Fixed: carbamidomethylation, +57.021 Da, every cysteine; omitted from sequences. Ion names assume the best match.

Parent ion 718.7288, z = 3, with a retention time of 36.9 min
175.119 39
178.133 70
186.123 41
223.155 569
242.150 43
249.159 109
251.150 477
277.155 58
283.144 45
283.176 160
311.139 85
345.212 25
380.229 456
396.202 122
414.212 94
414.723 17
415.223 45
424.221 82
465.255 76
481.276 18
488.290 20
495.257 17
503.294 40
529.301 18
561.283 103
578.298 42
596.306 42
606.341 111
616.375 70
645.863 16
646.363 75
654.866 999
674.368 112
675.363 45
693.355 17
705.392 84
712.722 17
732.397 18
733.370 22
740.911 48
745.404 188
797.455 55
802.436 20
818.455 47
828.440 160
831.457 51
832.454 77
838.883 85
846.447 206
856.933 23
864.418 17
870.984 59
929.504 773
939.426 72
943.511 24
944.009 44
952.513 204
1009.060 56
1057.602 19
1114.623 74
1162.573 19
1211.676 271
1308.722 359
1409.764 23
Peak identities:
- y1, 175.119
- internal-GK, 186.123
- a2, 223.155
- internal-IY-CO, 249.159
- b2, 251.150
- internal-IY, 277.155
- internal-YF-CO, 283.144
- internal-PGK, 283.176
- internal-YF, 311.139
- internal-PPGK, 380.229
- b3-H2O, 396.202
- b3, 414.212
- b7-H2O++, 414.723
- internal-IYF, 424.221
- y8++, 465.255
- internal-YFLA, 495.257
- y4, 503.294
- y9++, 529.301
- b4, 561.283
- internal-PGKPSE, 596.306
- y11++, 606.341
- y5, 616.375
- y12-H2O++, 645.863
- y12-NH3++, 646.363
- y12++, 654.866
- b5, 674.368
- b13++, 705.392
- precursor-H2O+++, 712.722
- y14-NH3++, 732.397
- y14++, 740.911
- b6, 745.404
- y15++, 797.455
- a7, 818.455
- b7-H2O, 828.440
- y7, 832.454
- b7, 846.447
- y16++, 870.984
- y8, 929.504
- b8, 943.511
- y17-NH3++, 944.009
- y17++, 952.513
- y18++, 1009.060
- y9, 1057.602
- y10, 1114.623
- y11, 1211.676
- y12, 1308.722
- b13, 1409.764
Matches:
- HIYFLATPPGKPSELTLNR: 0.99
Chemical formula: C100H156N26O27
Monoisotopic mass: 2153.1633 Da
Precursor mass error: +0.6 ppm
Share of listed intensity explained: 91%
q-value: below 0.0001
From protein: Venom dipeptidyl peptidase 4 (NEZAVI_LOCUS2563, A0A9P0E667)
Taxon: Nezara viridula
Order not shown by the fragments: T16-N18

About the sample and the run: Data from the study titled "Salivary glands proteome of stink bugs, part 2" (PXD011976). Sample origin: Nezara viridula. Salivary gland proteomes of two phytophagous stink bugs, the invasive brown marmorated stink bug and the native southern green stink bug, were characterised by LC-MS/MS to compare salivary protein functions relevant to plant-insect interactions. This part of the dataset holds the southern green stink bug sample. Sample details: material: salivary glands; sex and stage: mature female; extract: soluble protein extract, trypsin digest. Proteolytic enzyme: trypsin. The mass spectrometer used for acquisition was Q Exactive Plus.